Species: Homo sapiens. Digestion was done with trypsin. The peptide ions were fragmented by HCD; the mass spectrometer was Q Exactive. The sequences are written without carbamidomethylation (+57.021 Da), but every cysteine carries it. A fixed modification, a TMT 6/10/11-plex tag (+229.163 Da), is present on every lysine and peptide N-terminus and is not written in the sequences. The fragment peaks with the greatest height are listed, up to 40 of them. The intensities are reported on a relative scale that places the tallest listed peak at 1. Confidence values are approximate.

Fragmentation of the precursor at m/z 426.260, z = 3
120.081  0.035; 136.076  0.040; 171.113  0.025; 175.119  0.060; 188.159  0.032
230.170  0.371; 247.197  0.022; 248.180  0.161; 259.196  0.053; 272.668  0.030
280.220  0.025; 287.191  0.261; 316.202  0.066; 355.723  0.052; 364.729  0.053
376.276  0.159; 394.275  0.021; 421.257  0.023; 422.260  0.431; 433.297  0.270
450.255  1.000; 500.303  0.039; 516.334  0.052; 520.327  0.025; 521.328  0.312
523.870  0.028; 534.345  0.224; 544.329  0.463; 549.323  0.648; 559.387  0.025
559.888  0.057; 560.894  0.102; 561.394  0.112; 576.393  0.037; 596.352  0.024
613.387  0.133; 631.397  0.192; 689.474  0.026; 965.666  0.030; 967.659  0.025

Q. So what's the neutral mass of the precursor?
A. Mass (neutral) 1275.758 Da, computed as (m/z − 1.00728) × 3.

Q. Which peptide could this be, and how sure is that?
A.
- GYVPPTGK - high

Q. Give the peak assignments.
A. 450.255 -> b2 | 549.323 -> b3 | 422.260 -> a2 | 230.170 -> tag ion | 521.328 -> a3 | 433.297 -> y2 | 287.191 -> b1 | 534.345 -> y3 | 631.397 -> y4 | 376.276 -> y1 | 613.387 -> y4-18 | 316.202 -> y4^2 | 364.729 -> y5^2 | 259.196 -> a1 | 516.334 -> y3-18 | 355.723 -> y5-18^2 | 136.076 -> Y immonium

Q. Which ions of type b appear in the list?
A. b1, b2 and b3.